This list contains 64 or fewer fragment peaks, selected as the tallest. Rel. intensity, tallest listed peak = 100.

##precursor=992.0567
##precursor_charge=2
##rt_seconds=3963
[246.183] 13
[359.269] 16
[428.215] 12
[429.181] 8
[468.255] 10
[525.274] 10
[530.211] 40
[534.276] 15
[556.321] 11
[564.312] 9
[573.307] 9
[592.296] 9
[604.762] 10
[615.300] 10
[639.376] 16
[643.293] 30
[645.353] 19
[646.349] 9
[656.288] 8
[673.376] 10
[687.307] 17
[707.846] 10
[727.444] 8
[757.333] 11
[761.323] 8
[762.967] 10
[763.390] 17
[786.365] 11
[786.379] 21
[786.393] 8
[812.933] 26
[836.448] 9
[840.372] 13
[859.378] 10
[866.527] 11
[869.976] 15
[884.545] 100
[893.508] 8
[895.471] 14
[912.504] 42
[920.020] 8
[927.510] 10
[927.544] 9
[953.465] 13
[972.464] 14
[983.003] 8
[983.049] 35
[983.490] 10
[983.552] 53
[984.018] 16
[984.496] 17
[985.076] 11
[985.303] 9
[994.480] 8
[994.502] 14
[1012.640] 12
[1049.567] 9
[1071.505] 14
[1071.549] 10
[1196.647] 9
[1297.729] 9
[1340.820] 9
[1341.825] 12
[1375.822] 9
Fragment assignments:
m/z 246.183: y2+
m/z 359.269: y3+
m/z 884.545: y8+
m/z 1012.640: y9+
m/z 1340.820: y12+
m/z 727.444: y13++
m/z 762.967: y14++
m/z 927.544: y17++
m/z 530.211: b5+
m/z 643.293: b6+
m/z 757.333: b7+
m/z 763.390: b14++
m/z 812.933: b15++
m/z 866.527: y8-H2O+
m/z 840.372: b8-H2O+
m/z 953.465: b9-H2O+
m/z 615.300: a6+
m/z 983.049: p-H2O++
m/z 983.552: p-NH3++
m/z 428.215: internal-EALN
m/z 1341.825: y12+ isotope
Best hit: EAEEALNTLKPSELVIVK, 99%
Modifications: none | Formula: C88H151N21O30 | Monoisotopic mass: 1982.0936 Da | Matched intensity: 47% | Bond coverage: 10 of 17 | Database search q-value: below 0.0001 | Precursor neutral mass: 1982.099 Da
Looks chimeric with: GHYITDVFHPGLQGWVR (2+, m/z 991.51): b6+ 687.307, b7+ 786.379, y8+ 912.504, y9+ 1049.567

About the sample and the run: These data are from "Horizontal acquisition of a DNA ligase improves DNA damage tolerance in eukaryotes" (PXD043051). Derived from Adineta vaga. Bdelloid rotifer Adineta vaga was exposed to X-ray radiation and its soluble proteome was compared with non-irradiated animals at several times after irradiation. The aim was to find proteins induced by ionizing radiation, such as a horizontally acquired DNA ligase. Conditions of this sample: material: whole animal soluble protein extract. Digestion of the proteins employed trypsin. The data come from timsTOF Pro.